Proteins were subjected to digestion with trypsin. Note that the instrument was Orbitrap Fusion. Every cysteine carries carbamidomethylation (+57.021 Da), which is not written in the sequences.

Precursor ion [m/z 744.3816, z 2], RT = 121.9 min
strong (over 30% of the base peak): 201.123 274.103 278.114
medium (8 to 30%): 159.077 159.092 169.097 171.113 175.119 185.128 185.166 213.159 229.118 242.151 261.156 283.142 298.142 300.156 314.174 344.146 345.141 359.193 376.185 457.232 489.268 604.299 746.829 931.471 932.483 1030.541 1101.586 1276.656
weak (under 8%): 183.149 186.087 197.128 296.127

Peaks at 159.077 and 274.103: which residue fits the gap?
Observed difference: 115.026. Matching residue: aspartate (D). Residue mass: 115.027.

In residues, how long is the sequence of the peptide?
The peptide has 14 residues.

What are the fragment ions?
274.103 is b(3), 261.156 is y(2), 300.156 is internal-DIA, 1030.541 is y(9), 1101.586 is y(10), 344.146 is internal-DID, 376.185 is y(3), 604.299 is y(5), 931.471 is y(8), 489.268 is y(4), 159.077 is b(2), 457.232 is y(8)-18^2+, 314.174 is internal-VVD

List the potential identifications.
{"TGDIAVVDIDIDNK": 0.99}

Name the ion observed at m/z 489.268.
The ion y(4) accounts for m/z 489.268: the last 4 residues (IDNK), charge 1+.